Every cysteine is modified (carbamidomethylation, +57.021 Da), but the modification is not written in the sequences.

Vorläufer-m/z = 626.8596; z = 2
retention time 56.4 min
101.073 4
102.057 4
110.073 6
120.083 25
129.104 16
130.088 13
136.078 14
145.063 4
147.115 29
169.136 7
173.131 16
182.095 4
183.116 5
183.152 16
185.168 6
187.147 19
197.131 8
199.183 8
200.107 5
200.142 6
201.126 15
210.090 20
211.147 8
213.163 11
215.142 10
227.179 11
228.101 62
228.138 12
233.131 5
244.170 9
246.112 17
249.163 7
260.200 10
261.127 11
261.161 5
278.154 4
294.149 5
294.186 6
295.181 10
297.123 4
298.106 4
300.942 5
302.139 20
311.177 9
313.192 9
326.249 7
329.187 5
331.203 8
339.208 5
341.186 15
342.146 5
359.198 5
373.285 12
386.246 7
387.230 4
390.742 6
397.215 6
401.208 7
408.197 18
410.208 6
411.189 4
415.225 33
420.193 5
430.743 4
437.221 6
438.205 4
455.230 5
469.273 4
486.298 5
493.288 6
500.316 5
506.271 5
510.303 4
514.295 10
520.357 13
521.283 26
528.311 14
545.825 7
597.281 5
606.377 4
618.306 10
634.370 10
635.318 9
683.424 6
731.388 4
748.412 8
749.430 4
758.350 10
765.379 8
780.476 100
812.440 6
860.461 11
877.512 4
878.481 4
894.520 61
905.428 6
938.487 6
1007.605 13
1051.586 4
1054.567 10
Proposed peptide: GSTLNPYFLIK
Match probability: 99%
Mods: none; Elemental formula: C60H93N13O16; Monoisotopic mass: 1251.6863 Da; Precursor error: +14.6 ppm; Bonds covered: 9 of 10; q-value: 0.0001; Protein: DUF2829 domain-containing protein (RAK27_14915, A0AAW9JTU2); Position in protein: 38-48; Measured neutral mass: 1251.705 Da
Fragment matches: 780.476 y6, 228.101 b3-H2O, 894.520 y7, 147.115 y1, 521.283 int. PYFL, 120.083 immonium F, 408.197 int. PYF, 246.112 b3, 129.104 y1-H2O, 341.186 b4-H2O, 136.078 immonium Y, 130.088 y1-NH3, 520.357 y4, 1007.605 y8, 373.285 y3, 634.370 int. PYFLI, 260.200 y2, 311.177 int. TLN-H2O, 331.203 a4, 545.825 y9-H2O(2+), 390.742 y6(2+), 683.424 y5, 359.198 b4, 455.230 b5-H2O, 329.187 int. TLN, 145.063 b2

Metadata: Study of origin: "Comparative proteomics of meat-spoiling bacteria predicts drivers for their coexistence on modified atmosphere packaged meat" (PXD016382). Conditions of this sample: material: bacterial cells; medium: meat simulation medium; time: exponential growth phase. Digested with trypsin. Fragment spectra were generated by HCD and measured on Q Exactive HF-X.